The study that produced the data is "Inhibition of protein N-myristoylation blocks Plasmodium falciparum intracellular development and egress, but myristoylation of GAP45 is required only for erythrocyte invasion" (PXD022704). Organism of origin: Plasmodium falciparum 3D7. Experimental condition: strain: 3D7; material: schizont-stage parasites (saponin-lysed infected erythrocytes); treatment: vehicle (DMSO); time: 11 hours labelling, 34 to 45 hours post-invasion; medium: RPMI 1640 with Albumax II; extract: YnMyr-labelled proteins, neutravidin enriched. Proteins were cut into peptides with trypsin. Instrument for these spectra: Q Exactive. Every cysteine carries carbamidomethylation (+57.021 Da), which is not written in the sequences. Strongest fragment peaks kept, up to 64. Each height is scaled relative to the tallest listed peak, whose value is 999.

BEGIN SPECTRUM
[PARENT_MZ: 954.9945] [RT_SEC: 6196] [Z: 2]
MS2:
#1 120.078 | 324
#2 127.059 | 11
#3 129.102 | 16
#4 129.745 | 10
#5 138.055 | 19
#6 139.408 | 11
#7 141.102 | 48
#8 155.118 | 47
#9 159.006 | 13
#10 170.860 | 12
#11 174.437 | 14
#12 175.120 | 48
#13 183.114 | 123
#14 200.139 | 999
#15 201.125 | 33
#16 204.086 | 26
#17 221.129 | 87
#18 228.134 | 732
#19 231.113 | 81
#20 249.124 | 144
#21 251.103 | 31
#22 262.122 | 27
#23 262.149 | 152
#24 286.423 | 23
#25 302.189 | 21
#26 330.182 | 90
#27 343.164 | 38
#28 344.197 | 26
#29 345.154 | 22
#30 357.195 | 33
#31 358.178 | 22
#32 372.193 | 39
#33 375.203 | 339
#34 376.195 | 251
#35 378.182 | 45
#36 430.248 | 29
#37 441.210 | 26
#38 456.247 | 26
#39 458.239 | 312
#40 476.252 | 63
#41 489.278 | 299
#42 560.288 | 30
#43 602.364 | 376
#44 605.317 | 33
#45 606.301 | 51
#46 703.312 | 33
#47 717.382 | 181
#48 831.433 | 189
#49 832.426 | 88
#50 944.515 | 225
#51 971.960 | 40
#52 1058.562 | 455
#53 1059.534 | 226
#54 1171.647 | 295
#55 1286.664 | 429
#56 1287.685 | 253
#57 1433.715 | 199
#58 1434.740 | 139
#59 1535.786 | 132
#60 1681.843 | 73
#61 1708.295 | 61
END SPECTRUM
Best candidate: NIFTFN(deam)LNLNDILNSR
Certainty: 50%
Alternatives: NIFTFN(deam)LNLNDIINSR (prob. 50%)
Leucine and isoleucine cannot be told apart here.
Ions assigned for the leading candidate: imm F at 120.078, y1 at 175.120, a2 at 200.139, internal-FT-CO at 221.129, b2 at 228.134, internal-FT-H2O at 231.113, internal-FT at 249.124, y2 at 262.149, internal-N(deam)LN at 343.164, b3-H2O at 357.195, b3-NH3 at 358.178, b3 at 375.203, y3 at 376.195, internal-N(deam)LNL at 456.247, b4-H2O at 458.239, b4 at 476.252, y4 at 489.278, y5 at 602.364, b5-H2O at 605.317, b5-NH3 at 606.301, y6 at 717.382, y7 at 831.433, y14-H2O^2+ at 832.426, y8 at 944.515, y9 at 1058.562, y10 at 1171.647, y11 at 1286.664, y12 at 1433.715, y14 at 1681.843